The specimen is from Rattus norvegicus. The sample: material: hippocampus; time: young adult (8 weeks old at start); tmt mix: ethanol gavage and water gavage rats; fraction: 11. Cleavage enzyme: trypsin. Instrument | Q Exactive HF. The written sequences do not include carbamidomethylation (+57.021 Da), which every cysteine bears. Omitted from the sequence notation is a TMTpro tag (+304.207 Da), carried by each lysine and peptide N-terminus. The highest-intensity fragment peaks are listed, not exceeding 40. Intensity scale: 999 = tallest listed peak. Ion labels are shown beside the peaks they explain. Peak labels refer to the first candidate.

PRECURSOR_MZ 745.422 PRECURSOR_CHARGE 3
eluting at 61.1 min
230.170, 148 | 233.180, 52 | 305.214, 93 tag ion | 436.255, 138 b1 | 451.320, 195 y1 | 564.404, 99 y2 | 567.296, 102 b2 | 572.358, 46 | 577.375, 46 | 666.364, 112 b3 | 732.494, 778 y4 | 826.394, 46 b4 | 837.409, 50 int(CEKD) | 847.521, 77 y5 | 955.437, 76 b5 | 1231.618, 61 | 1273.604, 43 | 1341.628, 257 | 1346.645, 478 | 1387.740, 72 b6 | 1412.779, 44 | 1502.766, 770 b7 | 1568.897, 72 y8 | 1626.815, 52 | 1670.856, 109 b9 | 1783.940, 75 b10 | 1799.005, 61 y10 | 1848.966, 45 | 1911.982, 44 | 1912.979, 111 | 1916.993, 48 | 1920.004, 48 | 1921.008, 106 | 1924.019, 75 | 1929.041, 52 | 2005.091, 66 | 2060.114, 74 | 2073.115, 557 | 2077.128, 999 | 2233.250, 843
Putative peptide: MMVCEKDPALK 99%
Modifications: only the fixed ones
Elemental formula: C79[13C]21H171N17[15N]6O26S3
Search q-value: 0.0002
Protein match: Ciliary neurotrophic factor receptor subunit alpha (Cntfr, Q08406)
Location: 151-161
Protein's organism: Rattus norvegicus
Measured neutral mass: 2233.244 Da
Residues the ladder does not order: P8-A9